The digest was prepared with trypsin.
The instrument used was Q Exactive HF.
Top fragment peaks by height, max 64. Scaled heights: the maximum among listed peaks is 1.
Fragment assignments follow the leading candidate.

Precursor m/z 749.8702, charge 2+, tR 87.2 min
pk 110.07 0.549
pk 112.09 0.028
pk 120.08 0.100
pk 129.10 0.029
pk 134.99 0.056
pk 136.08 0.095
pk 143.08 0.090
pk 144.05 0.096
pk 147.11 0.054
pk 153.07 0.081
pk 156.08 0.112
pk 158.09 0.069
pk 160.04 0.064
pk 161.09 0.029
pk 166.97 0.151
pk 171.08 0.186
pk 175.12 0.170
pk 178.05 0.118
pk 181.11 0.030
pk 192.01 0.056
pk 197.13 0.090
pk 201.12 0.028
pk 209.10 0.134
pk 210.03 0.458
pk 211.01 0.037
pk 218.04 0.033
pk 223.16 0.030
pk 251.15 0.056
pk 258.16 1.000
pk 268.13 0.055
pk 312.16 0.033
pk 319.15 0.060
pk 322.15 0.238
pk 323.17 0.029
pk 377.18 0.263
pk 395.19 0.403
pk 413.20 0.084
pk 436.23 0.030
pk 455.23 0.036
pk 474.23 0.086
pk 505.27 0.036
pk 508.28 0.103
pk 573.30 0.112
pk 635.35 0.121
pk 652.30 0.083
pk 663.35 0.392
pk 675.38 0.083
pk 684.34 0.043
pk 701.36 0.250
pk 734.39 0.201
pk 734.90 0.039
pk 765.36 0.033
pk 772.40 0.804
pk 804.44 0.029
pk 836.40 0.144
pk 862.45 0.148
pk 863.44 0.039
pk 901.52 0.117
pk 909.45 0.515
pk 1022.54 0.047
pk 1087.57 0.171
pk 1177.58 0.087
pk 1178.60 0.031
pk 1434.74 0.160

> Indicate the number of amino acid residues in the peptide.
13 residues long.

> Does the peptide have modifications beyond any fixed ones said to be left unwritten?
Yes. Present: cyclisation to pyroglutamate on the N-terminus and oxidation on M12.

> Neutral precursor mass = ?
(m/z − 1.00728) × 2 = 1497.726 Da.

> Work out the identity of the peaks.
175.12	y1 +R
322.15	y2 +M[Oxidation]
765.36	y6
836.40	y7 +A
312.16	b3 +[Gln->pyro-Glu]-QIS
413.20	b4 +T
663.35	b6 +LH
734.39	b7 +A
862.45	b8 +Q
1177.58	b11 +VTD
158.09	y1-NH3
258.16	y2-CH4SO
474.23	y4-CH4SO
573.30	y5-CH4SO
701.36	y6-CH4SO
772.40	y7-CH4SO
909.45	y8-CH4SO
1022.54	y9-CH4SO
395.19	b4-H2O
508.28	b5-H2O
323.17	b6-H2O(2+)
197.13	a2
635.35	a6
436.23	int. HAQV
110.07	immonium H
112.09	immonium R-NH3

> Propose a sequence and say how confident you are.
- [Gln->pyro-Glu]-QISTLHAQVTDM[Oxidation]R - 99%

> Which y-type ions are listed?
y1, y2, y6 and y7.